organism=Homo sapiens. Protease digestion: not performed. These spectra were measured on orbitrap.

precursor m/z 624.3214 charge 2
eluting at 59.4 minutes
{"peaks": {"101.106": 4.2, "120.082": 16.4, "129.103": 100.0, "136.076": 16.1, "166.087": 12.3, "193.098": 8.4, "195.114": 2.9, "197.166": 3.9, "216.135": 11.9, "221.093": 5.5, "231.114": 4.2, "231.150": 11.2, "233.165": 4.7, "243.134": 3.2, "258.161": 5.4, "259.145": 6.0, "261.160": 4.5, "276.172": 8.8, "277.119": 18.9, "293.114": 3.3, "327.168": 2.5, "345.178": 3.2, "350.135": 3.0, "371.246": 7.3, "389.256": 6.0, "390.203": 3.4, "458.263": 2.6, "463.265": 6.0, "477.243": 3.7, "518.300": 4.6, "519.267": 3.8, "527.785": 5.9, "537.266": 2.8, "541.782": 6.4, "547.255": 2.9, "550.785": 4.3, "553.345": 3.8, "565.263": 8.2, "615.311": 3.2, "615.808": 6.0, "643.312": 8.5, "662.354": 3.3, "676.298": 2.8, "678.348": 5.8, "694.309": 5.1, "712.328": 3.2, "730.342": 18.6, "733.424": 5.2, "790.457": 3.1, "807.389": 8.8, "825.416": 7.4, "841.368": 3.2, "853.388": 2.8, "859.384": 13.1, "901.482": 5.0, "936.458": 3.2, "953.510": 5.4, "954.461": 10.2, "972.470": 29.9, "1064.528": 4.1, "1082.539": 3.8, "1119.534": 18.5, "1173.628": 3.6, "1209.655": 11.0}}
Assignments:
101.106  a1
120.082  imm. F
136.076  imm. Y
166.087  y1
193.098  internal-GY-CO
216.135  internal-SK
221.093  internal-GY
233.165  internal-FL-CO
243.134  internal-LE
258.161  b2-H2O
259.145  b2-NH3
261.160  internal-FL
276.172  b2
277.119  y2-H2O
293.114  internal-YE
327.168  internal-ESK-H2O
345.178  internal-ESK
350.135  internal-GYE
371.246  b3-H2O
389.256  b3
390.203  internal-FLE
458.263  internal-LESK
518.300  b4
541.782  b9^2
615.311  prec-H2O^2
615.808  prec-NH3^2
643.312  y5
712.328  y6-H2O
730.342  y6
733.424  b6
790.457  b7
841.368  y7-H2O
859.384  y7
953.510  b8
954.461  y8-H2O
972.470  y8
1119.534  y9
Leading candidate: KFLESKGYEF
Match confidence: 99%
PTMs: none
Elemental formula: C60H86N12O17
Calculated monoisotopic mass: 1246.6234 Da
Cleavages seen: 9 of 9
Source protein: Glutamine--fructose-6-phosphate aminotransferase [isomerizing] 2 (GFPT2, O94808)
Location: 131-140
Protein's organism: Homo sapiens
Neutral mass: 1246.628 Da
Order taken from the database: none